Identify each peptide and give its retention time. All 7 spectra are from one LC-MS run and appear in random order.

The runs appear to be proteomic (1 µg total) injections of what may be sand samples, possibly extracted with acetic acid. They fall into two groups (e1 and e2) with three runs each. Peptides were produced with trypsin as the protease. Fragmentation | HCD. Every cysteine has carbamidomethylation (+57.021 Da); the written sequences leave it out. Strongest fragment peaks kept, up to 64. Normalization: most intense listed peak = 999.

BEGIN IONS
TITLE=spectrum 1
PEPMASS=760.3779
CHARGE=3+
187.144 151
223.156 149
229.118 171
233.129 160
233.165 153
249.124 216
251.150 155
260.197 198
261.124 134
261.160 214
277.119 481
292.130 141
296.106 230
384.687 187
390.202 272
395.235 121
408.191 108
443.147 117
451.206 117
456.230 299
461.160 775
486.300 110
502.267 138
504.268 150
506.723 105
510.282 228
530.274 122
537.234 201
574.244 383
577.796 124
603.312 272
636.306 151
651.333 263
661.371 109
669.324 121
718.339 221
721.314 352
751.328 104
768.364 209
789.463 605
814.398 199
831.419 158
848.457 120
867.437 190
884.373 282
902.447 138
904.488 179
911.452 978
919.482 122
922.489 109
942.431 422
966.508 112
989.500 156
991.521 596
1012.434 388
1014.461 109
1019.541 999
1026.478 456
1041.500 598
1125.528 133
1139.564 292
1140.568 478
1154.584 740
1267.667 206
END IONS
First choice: CYHIFYQIYSDFRPELK
Confidence in the match: 90%
What each peak is: y(2) +LK 260.197, y(6) 789.463, y(6)^2+ 395.235, y(7) +D 904.488, y(8) +S 991.521, y(9) +Y 1154.584, y(9)^2+ 577.796, y(10) +I 1267.667, b(3) +CYH 461.160, b(4) +I 574.244, b(5) +F 721.314, b(6) +Y 884.373, b(7) +Q 1012.434, b(7)^2+ 506.723, b(8) +I 1125.528, b(3)-H2O 443.147, a(2) 296.106, internal FRPE 530.274
Elution time: 66.4 minutes

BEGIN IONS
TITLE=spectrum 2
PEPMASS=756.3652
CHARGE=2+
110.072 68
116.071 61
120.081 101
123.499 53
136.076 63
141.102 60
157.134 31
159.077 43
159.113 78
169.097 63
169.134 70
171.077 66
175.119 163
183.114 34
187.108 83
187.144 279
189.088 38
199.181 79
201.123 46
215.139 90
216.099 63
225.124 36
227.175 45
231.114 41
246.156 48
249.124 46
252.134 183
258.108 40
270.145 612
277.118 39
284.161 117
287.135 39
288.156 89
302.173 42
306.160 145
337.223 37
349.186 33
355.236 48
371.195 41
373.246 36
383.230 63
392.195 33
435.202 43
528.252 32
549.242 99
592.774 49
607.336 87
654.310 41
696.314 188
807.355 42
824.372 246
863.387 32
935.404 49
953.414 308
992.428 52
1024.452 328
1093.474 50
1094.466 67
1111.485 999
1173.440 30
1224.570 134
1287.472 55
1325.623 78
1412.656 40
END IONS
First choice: VSTISAEQFNEMR
Confidence in the match: 99%
What each peak is: y(1) +R 175.119, y(2) +M 306.160, y(3) +E 435.202, y(4) +N 549.242, y(5) +F 696.314, y(6) +Q 824.372, y(7) +E 953.414, y(8) +A 1024.452, y(9) +S 1111.485, y(10) +I 1224.570, y(11) +T 1325.623, y(12) +S 1412.656, b(2) +VS 187.108, b(3) +T 288.156, y(7)-H2O 935.404, y(9)-H2O 1093.474, y(9)-NH3 1094.466, y(11)-H2O^2+ 654.310, b(2)-H2O 169.097, b(3)-H2O 270.145, b(4)-H2O 383.230, a(2) 159.113, internal SA 159.077, internal ST-H2O 171.077, internal IS-H2O 183.114, internal TI-CO 187.144, internal ST 189.088, internal IS 201.123, internal TI 215.139, internal EQ 258.108, internal STI-H2O 284.161, internal STI 302.173, F immonium 120.081
Elution time: 40.1 minutes

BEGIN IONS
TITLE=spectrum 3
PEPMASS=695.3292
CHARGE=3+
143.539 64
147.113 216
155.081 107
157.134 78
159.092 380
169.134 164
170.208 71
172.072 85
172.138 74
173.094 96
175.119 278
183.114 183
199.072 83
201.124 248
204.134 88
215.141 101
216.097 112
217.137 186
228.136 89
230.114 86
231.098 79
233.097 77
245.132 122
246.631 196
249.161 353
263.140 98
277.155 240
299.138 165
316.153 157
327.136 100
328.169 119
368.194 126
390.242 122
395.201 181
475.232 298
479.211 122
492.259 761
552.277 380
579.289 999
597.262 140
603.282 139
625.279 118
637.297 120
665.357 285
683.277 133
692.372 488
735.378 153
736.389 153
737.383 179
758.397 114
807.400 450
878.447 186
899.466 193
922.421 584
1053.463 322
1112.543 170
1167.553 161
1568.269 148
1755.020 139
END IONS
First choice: YYDSLYLLMDDISPGYR
Confidence in the match: 99%
What each peak is: y(1) +R 175.119, y(3) +GY 395.201, y(4) +P 492.259, y(4)^2+ 246.631, y(5) +S 579.289, y(6) +I 692.372, y(7) +D 807.400, y(8) +D 922.421, y(9) +M 1053.463, b(2) +YY 327.136, y(4)-NH3 475.232, a(2) 299.138, internal PG 155.081, internal SL-H2O 183.114, internal SL 201.124, internal LM-CO 217.137, internal LM 245.132, internal LY-CO 249.161, internal LY 277.155, internal YDSL 479.211
Elution time: 82.6 minutes

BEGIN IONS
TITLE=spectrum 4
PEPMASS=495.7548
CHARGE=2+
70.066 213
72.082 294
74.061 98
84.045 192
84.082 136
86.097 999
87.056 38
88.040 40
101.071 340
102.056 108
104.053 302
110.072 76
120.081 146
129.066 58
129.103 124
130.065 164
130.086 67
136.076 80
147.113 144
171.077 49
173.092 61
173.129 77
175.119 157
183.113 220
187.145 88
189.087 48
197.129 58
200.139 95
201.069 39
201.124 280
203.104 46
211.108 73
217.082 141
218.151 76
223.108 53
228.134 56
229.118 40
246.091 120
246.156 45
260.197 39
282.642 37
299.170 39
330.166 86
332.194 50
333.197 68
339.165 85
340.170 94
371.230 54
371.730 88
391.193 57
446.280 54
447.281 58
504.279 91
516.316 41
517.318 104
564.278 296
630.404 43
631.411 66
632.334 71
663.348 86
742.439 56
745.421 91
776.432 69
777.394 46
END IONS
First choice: MNLQISER
Confidence in the match: 99%
What each peak is: y(1) +R 175.119, y(3) +SE 391.193, y(4) +I 504.279, y(5) +Q 632.334, y(6) +L 745.421, b(2) +MN 246.091, internal ISE 330.166, E-H2O immonium 84.045, L/I immonium 86.097, N immonium 87.056, Q immonium 101.071, E immonium 102.056, M immonium 104.053
Elution time: 28.0 minutes

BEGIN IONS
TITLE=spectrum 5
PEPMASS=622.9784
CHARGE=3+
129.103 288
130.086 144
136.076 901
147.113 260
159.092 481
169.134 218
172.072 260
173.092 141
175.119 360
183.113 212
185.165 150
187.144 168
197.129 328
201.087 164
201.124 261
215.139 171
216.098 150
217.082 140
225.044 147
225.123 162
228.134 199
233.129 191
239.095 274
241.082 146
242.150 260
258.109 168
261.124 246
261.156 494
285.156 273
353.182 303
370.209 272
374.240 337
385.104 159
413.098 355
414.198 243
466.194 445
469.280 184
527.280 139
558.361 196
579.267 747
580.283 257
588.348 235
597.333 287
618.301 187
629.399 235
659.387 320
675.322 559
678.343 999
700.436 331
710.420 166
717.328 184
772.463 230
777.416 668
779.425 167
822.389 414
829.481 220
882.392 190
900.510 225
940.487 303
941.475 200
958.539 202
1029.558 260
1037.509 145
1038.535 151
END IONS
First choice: NGIELTDSPYVVLCMR
Confidence in the match: 99%
What each peak is: y(1) +R 175.119, y(3) +CM 466.194, y(4) +L 579.267, y(5) +V 678.343, y(6) +V 777.416, y(7) +Y 940.487, y(8) +P 1037.509, b(2) +NG 172.072, b(3) +I 285.156, b(4) +E 414.198, b(5) +L 527.280, Y immonium 136.076
Elution time: 67.3 minutes

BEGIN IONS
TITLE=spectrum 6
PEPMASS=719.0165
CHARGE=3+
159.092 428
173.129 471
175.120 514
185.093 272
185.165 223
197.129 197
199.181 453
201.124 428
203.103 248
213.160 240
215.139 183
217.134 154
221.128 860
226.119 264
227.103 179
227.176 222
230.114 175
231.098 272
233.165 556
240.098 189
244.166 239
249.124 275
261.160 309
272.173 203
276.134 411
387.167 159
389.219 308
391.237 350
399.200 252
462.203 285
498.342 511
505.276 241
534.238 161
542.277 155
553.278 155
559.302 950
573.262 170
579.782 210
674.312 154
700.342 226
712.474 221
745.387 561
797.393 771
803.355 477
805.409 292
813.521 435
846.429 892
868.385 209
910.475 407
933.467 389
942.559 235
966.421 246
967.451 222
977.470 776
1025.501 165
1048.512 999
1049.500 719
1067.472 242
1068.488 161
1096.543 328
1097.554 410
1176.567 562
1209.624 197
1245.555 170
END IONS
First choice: TFEM(ox)GLNHIADLPFSQYR
Confidence in the match: 99%
What each peak is: y(1) +R 175.120, y(4) +SQY 553.278, y(5) +F 700.342, y(6) +P 797.393, y(6)^2+ 399.200, y(7) +L 910.475, y(8) +D 1025.501, y(9) +A 1096.543, y(10) +I 1209.624, b(2) +TF 249.124, b(11) 1245.555, a(2) 221.128, y(9) iso1 1097.554
Elution time: 63.1 minutes

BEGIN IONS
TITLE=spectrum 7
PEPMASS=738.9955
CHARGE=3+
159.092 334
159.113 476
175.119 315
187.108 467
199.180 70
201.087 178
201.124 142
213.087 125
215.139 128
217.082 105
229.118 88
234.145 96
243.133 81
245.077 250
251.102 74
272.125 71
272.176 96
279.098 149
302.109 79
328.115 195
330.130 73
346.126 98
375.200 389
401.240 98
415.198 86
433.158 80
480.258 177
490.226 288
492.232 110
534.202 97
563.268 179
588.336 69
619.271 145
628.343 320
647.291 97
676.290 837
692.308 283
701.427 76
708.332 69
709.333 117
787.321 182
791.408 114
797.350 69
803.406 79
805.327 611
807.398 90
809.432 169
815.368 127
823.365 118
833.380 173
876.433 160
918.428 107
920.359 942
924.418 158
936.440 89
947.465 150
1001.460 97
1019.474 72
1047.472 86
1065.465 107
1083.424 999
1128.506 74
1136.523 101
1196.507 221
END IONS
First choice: SVLTSTEDWLYDEGEDAER
Confidence in the match: 99%
What each peak is: y(1) +R 175.119, y(3) +AE 375.200, y(4) +D 490.226, y(5) +E 619.271, y(6) +G 676.290, y(7) +E 805.327, y(8) +D 920.359, y(9) +Y 1083.424, y(10) +L 1196.507, b(2) +SV 187.108, b(4) +LT 401.240, b(9) 1019.474, y(7)-H2O 787.321, b(9)-H2O 1001.460, a(2) 159.113, internal AE 201.087, internal LT 215.139, internal ED-CO 217.082, internal ED 245.077, internal YD-CO 251.102, internal YD 279.098, internal TED-H2O 328.115, internal TED 346.126, internal DWL 415.198, internal STED 433.158, W immonium 159.092
Further peaks fit a co-eluting peptide: EELQHALDEAEAALEAEESK, 3+, precursor 738.01. Ions: y(2) 234.145, y(4) 492.232, y(5) 563.268, y(6) 692.308, b(6) 708.332, y(8) 876.433, b(8) 936.440, y(9) 947.465, b(10) 1136.523
Elution time: 72.1 minutes